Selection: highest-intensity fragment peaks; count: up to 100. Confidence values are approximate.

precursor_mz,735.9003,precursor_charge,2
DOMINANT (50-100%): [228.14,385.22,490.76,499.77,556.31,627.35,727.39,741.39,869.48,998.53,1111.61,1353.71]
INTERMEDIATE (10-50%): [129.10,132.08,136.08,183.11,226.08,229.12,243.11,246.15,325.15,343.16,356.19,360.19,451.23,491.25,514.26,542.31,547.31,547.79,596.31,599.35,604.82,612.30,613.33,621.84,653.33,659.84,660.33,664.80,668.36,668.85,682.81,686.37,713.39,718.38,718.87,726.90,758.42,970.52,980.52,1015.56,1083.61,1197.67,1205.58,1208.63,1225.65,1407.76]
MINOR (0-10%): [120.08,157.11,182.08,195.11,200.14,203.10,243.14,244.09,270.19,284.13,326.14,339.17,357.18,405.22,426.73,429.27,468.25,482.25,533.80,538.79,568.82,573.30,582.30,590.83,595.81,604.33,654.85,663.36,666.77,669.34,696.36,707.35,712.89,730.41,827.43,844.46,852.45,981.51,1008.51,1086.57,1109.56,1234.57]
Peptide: RIDEINKELNQV (99%)
PTMs: none
Calculated mass: 1469.7838 Da
Precursor error: +1.5 ppm
Bond coverage: 10 of 11
Neutral mass: 1469.786 Da
Residues whose order the peaks leave open: R1-I2
Marked peaks:
- y2-18, 228.14
- y2-17, 229.12
- int NQ, 243.11
- int EI, 243.14
- y2, 246.15
- b2, 270.19
- int EIN-18, 339.17
- y3-17, 343.16
- int LNQ, 356.19
- int EIN, 357.18
- y3, 360.19
- b3, 385.22
- b7-17^2, 426.73
- b8-18^2, 490.76
- b8-17^2, 491.25
- b8^2, 499.77
- b4, 514.26
- b9-18^2, 547.31
- b9-17^2, 547.79
- b9^2, 556.31
- a5, 599.35
- b10-18^2, 604.33
- b10-17^2, 604.82
- b10^2, 613.33
- b5, 627.35
- b11-18^2, 668.36
- b11-17^2, 668.85
- a6, 713.39
- precursor-18^2, 726.90
- precursor-17^2, 727.39
- y6, 730.41
- b6, 741.39
- y7-17, 827.43
- y7, 844.46
- b7-17, 852.45
- b7, 869.48
- b8-18, 980.52
- b8-17, 981.51
- b8, 998.53
- a9, 1083.61
- b9, 1111.61
- b10-17, 1208.63
- b10, 1225.65
- b11, 1353.71

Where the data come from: The sample was obtained from Homo sapiens. Recorded for this sample: extract: MHC class I immunoprecipitated peptides. No digest: the peptides were measured without adding a protease. The mass spectrometer used for acquisition was orbitrap.